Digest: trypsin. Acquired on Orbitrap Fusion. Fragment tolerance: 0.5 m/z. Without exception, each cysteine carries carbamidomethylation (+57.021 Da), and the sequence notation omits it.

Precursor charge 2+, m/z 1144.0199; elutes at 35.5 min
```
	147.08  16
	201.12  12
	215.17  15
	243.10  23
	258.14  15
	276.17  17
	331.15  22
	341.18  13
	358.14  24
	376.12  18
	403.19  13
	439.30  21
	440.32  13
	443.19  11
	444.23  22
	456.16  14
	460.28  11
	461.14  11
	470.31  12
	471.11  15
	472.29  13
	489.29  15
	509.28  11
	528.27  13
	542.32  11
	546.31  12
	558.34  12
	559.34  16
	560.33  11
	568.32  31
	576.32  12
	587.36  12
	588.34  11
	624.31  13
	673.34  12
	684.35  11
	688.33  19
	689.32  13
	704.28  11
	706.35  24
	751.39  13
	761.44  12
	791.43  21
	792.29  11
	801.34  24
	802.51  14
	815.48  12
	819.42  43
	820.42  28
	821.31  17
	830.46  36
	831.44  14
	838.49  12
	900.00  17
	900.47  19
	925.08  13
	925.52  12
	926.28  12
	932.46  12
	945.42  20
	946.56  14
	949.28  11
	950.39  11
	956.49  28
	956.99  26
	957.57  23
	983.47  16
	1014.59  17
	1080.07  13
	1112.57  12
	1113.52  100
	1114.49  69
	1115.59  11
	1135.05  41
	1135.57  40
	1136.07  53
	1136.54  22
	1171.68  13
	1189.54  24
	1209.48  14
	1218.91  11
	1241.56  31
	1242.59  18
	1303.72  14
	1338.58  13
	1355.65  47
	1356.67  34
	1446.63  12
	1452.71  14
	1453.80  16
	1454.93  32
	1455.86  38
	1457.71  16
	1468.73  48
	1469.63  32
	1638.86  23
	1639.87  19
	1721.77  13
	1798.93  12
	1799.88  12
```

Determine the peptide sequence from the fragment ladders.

The uncharged mass of the precursor at m/z 1144.0199 (2+) is 2286.025 Da.

y ions, from the C-terminus, starting at water plus a proton (19.018):
y1 147.08: +128.06 = K/Q
y2 276.17: +129.09 = E
y3 439.30: +163.13 = Y
y4 568.32: +129.02 = E
y6 830.46: +262.14 = a gap that fits D + F, or D + M(+15.99), or M + M, or V + Y (order open)
y7 945.42: +114.96 = D
y9 1113.52: +168.10 = a gap that fits A + P (order open)
y10 1241.56: +128.04 = K/Q
y11 1355.65: +114.09 = N
y12 1468.73: +113.08 = L/I
y14 1638.86: +170.13 = a gap that fits A + V, or G + L/I (order open)
y15 1798.93: +160.07 = C(+57.02)
Difference between MH+ and the last y ion: 488.10 = an unresolved gap

b series, reading in from the N-terminus, initial value a proton (1.007):
b? 376.12: +375.11 = an unresolved gap
b? 489.29: +113.17 = L/I
b? 706.35: +217.06 = a gap that fits C(+57.02) + G (order open)
b? 819.42: +113.07 = L/I
b? 932.46: +113.04 = L/I
b? 1457.71: +525.25 = an unresolved gap

Across the two ladders, b 706.35 to the complement of y 1638.86: 57.17 = G

Together the steps give [375.11 Da]LCGLLN(K/Q)[168.10 Da]D[262.14 Da]EYE(K/Q), with each open stretch written as its mass. Any L could be I.

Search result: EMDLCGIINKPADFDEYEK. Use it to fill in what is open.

375.11 Da is EMD, whose residues add up to 375.110.
168.10 Da is PA, whose residues add up to 168.090.
262.14 Da is FD, whose residues add up to 262.095.
Peptide mass: 2286.018 Da (calculated).

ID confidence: 99%
Assigned peaks: 147.08 y1; 243.10 b2-18; 276.17 y2; 358.14 b3-18; 376.12 b3; 439.30 y3; 489.29 b4; 568.32 y4; 688.33 b6-18; 706.35 b6; 791.43 a7 or y13^2; 801.34 b7-18; 802.51 b7-18 M+1; 819.42 b7; 820.42 b7 M+1; 830.46 y6; 831.44 y6 M+1; 900.00 y15^2; 925.08 b16^2; 932.46 b8; 945.42 y7; 946.56 y7 M+1; 956.49 y16^2; 1113.52 y9; 1114.49 y9 M+1; 1135.05 prec-18^2; 1241.56 y10; 1242.59 y10 M+1; 1355.65 y11; 1356.67 y11 M+1; 1457.71 b13; 1468.73 y12; 1469.63 y12 M+1; 1638.86 y14; 1639.87 y14 M+1; 1798.93 y15; 1799.88 y15 M+1